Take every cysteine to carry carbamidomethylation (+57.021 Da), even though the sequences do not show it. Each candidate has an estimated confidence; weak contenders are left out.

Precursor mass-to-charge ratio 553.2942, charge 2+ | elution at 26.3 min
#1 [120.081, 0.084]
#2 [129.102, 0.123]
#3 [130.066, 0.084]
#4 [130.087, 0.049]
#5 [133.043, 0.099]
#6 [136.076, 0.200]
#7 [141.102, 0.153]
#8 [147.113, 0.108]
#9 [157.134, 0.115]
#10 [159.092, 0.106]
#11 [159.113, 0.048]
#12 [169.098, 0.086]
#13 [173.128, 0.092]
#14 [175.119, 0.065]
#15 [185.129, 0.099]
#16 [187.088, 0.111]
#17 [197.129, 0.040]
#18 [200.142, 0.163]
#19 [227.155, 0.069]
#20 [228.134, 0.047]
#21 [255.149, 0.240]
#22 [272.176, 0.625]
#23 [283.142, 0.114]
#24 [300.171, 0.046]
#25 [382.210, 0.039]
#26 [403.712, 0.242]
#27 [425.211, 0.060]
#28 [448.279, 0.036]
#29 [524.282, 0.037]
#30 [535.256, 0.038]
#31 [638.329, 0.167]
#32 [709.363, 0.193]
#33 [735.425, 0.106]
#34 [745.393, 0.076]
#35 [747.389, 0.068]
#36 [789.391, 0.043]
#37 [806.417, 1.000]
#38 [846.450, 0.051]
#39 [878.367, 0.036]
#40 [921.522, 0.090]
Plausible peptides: {"WIPANVSYR": 0.99}
Theoretical neutral mass: 1104.5716 Da | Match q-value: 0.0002 | Precursor neutral mass: 1104.574 Da | Order not shown by the fragments: W1-I2, S7-Y8
Peak annotations: immonium Y at 136.08, int(PA-CO) at 141.10, immonium W at 159.09, int(PA) at 169.10, y1 at 175.12, a2 at 272.18, int(PAN) at 283.14, b2 at 300.17, int(PANV) at 382.21, y7++ at 403.71, y3 at 425.21, y4 at 524.28, y5 at 638.33, y6 at 709.36, y7-NH3 at 789.39, y7 at 806.42

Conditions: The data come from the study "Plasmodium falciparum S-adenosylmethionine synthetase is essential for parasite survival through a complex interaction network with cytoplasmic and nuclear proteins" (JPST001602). Conditions of this sample: organism: Plasmodium falciparum; strain: NF54; extract: streptavidin pull-down of biotinylated proteins; method: nanoLC-MS/MS Orbitrap Exploris 480 DDA positive mode. The protease used was trypsin. Fragmentation | HCD.